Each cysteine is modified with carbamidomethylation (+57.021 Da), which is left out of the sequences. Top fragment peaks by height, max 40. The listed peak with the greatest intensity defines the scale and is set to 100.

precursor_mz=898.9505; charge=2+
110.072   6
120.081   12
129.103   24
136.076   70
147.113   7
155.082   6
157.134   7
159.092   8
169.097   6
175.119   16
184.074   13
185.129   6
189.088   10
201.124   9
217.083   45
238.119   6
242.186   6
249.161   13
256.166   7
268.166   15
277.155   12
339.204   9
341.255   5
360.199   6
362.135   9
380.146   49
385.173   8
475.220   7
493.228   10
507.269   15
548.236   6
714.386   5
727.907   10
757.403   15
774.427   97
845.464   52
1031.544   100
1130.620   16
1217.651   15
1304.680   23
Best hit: SEYLSSVWAPGIFANR
Conf.: confident, 99%
Mods: none; Formula: C83H121N21O24; Mass error: -1.6 ppm; Bond coverage: 11 of 15; Protein match: 2,4-dienoyl-CoA reductase [(3E)-enoyl-CoA-producing] (NCU07958, Q7S927); Order taken from the database: S1-E2, P10-I12, A14-N15
Ions assigned: [(120.081, "immonium F"), (136.076, "immonium Y"), (155.082, "internal PG"), (159.092, "immonium W"), (169.097, "internal AP"), (175.119, "y1"), (189.088, "a2"), (201.124, "internal LS"), (217.083, "b2"), (249.161, "internal YL-CO"), (268.166, "internal PGI"), (277.155, "internal YL"), (339.204, "internal APGI"), (360.199, "y3"), (362.135, "b3-H2O"), (380.146, "b3"), (475.220, "b4-H2O"), (493.228, "b4"), (507.269, "y4"), (757.403, "y7-NH3"), (774.427, "y7"), (845.464, "y8"), (1031.544, "y9"), (1130.620, "y10"), (1217.651, "y11"), (1304.680, "y12")]

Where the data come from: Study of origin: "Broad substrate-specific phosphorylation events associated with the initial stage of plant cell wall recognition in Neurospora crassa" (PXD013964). Source species: Neurospora crassa. Conditions of this sample: strain: FGSC 2489; genotype: wild type; medium: Vogel's salts, pre-grown on 2% sucrose; treatment: D-xylose; dose: 2 mM; time: 2 minute. The digesting enzyme was trypsin. MS instrument: Q Exactive.